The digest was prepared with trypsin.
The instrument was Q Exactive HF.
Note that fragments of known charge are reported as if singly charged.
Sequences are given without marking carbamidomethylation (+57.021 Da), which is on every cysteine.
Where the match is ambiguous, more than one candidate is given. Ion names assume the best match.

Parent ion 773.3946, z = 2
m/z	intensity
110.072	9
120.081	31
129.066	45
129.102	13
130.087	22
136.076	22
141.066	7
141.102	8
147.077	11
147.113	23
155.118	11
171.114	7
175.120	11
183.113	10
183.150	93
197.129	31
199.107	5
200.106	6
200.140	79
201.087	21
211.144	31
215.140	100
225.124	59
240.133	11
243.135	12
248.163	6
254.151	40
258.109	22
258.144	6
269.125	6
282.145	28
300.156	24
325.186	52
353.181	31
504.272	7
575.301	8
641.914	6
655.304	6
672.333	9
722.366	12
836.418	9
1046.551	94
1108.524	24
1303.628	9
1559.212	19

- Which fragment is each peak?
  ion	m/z
immonium F	120.081
int GA	129.066
y1-H2O	129.102
y1-NH3	130.087
y1	147.113
int LG	171.114
int PL-CO	183.150
int AE	201.087
int PL	211.144
a2	215.140
b2-H2O	225.124
b2	243.135
int GAE	258.109
y2-H2O	258.144
b3-H2O	282.145
b3	300.156
int PLN	325.186
b4-H2O	353.181
y4	504.272
y5	575.301
int PLNFAE	672.333
y6	722.366
y7	836.418
y9	1046.551
y12	1303.628

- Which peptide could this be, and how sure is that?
  ELGAEPLNFAEVEK, 99%

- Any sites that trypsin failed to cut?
  No.

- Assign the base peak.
  The peak at m/z 215.140 is the ion a2, which here means the first 2 residues (EL), charge 1+, minus CO.